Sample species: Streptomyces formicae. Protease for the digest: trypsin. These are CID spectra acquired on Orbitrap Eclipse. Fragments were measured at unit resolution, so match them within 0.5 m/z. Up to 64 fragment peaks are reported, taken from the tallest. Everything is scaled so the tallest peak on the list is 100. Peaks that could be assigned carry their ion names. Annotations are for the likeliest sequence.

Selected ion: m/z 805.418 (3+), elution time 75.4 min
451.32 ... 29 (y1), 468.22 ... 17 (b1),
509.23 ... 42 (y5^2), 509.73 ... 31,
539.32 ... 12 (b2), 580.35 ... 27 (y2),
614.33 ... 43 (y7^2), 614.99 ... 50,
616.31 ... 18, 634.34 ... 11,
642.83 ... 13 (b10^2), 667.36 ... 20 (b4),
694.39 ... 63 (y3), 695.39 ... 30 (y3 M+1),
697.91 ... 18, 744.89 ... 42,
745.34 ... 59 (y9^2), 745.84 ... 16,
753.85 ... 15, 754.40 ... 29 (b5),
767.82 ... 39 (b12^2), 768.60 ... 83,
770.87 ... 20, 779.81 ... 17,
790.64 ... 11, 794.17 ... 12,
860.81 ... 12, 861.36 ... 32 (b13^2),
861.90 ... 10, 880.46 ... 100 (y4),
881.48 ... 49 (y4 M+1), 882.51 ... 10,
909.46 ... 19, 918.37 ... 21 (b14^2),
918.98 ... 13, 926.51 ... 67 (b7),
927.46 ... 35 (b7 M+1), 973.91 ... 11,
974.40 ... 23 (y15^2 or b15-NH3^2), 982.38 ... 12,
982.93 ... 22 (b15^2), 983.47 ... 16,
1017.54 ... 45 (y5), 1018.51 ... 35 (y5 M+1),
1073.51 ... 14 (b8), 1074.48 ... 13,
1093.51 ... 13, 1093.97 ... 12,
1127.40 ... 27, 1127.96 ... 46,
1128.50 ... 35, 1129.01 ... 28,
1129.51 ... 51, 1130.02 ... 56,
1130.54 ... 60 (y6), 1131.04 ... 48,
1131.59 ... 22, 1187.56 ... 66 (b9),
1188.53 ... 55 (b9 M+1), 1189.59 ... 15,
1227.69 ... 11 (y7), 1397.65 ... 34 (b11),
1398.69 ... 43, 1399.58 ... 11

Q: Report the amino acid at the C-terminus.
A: Lysine, written K.

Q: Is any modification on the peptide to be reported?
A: Yes. To report: a TMTpro tag on the N-terminus and a TMTpro tag on K16.

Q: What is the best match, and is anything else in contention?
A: [TMTpro]-YAGASGDFNPIHWNEK[TMTpro]
P(correct): 0.99